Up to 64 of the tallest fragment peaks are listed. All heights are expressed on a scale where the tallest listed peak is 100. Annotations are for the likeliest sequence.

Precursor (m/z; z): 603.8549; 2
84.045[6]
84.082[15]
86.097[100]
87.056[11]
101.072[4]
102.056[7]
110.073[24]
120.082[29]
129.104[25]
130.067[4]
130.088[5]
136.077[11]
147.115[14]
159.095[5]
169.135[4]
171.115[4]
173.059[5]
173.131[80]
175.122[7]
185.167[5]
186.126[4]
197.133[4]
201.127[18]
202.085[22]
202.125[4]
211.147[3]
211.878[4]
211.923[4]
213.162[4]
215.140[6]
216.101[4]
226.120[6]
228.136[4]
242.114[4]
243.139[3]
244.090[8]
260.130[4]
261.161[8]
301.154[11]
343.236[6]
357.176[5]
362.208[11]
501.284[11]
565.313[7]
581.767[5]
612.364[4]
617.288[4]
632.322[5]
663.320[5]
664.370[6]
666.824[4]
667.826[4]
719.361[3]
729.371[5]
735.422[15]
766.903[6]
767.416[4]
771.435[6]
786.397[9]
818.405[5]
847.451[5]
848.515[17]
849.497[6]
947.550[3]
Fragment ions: 175.122 -> y1+, 565.313 -> y5+, 664.370 -> y6+, 735.422 -> y7+, 848.515 -> y8+, 947.550 -> y9+, 260.130 -> b3+, 242.114 -> b3-H2O+, 771.435 -> b8-H2O+, 86.097 -> imm L/I, 120.082 -> imm F
Matches:
* TGTVLAVFGSVR (prob. 0.80)
Observed mass: 1205.695 Da

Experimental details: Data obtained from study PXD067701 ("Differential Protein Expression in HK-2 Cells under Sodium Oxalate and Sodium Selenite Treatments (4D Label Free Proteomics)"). The sample was obtained from Homo sapiens. The sample: strain: HK-2; material: cells. The digestion used trypsin. Instrument used: Q Exactive. Fragmentation used: HCD.